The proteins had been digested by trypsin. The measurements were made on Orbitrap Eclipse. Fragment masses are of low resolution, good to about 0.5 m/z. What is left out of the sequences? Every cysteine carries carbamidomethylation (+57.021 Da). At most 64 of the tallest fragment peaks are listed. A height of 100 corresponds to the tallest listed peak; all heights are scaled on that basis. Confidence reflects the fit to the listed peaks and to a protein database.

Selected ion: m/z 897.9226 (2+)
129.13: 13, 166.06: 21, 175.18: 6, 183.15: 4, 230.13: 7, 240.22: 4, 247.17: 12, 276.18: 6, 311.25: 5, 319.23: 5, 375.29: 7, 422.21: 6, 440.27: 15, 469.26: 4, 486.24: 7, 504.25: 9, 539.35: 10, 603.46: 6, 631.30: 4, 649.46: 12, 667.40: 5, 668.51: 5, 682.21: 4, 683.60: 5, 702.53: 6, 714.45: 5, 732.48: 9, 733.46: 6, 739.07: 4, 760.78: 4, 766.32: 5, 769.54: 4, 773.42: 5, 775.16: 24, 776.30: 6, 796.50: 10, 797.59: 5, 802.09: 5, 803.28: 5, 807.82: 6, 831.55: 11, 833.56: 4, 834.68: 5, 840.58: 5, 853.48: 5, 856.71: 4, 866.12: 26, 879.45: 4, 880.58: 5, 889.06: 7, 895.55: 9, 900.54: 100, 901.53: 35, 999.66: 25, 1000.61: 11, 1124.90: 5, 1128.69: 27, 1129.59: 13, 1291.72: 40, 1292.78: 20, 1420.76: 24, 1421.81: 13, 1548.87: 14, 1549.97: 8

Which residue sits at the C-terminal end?
Arginine (R).

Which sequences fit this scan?
* VM[Oxidation]KEYEVPTYGYGSR [firm]

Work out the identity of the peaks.
175.18 (y1); 247.17 (b2); 319.23 (y3); 375.29 (b3); 486.24 (b4-H2O); 504.25 (b4); 539.35 (y5); 649.46 (b5-H2O); 667.40 (b5); 702.53 (y6); 775.16 (y13^2); 796.50 (b6); 797.59 (b6 M+1); 889.06 (parent-H2O^2); 895.55 (b7); 900.54 (y8); 901.53 (y8 M+1); 999.66 (y9); 1000.61 (y9 M+1); 1128.69 (y10); 1129.59 (y10 M+1); 1291.72 (y11); 1292.78 (y11 M+1); 1420.76 (y12); 1421.81 (y12 M+1); 1548.87 (y13); 1549.97 (y13 M+1)